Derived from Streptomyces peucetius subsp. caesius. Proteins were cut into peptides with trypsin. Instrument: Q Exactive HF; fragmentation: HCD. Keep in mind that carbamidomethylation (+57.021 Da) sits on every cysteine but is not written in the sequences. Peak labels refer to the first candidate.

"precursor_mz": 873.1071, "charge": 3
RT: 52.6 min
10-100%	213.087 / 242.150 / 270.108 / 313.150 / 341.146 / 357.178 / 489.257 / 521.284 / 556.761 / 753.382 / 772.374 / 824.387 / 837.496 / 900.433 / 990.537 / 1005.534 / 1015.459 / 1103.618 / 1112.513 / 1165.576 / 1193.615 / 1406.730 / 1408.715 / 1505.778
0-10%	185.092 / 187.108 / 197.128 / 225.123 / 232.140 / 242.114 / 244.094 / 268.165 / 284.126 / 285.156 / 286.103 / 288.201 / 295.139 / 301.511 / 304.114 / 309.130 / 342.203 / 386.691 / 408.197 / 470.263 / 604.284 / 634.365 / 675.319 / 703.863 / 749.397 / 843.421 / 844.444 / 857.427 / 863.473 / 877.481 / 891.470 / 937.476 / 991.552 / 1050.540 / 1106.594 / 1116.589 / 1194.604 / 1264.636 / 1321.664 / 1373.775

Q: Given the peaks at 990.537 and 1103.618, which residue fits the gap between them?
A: It works out to 113.081, which fits leucine or isoleucine (L/I) (residue mass 113.084).

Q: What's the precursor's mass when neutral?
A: Neutral mass: 2616.299 Da; formula: (m/z − 1.00728) × 3.

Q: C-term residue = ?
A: R (arginine).

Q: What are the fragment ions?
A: y2 +GR 232.140, y4 +WA 489.257, y5 +D 604.284, y6 +A 675.319, y7 +P 772.374, y7++ 386.691, y9 +GA 900.433, y10 +D 1015.459, y11 +P 1112.513, y11++ 556.761, b2 +LQ 242.150, b3 +D 357.178, b4 +L 470.263, b8 891.470, b9 +V 990.537, b10 +I 1103.618, b13 +STD 1406.730, b13++ 703.863, b2-NH3 225.123, a8 863.473, int PD-CO 185.092, int VP 197.128, int PD 213.087, int QD 244.094, int PDG 270.108, int PAD 284.126, int IGN 285.156, int STD-H2O 286.103, int STD 304.114, int GNH 309.130, int PDGA 341.146, int DLI 342.203, int GNHV 408.197

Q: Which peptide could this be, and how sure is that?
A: LQDLIGNHVISTDVPDGAPADWAGR (confidence 99%)
Probably mixed in: AAVPSGASTGAFEALELR, 2+, precursor 873.96. Ions: y2 288.201, y7 877.481, y9 1005.534, y11 1193.615, y14 1408.715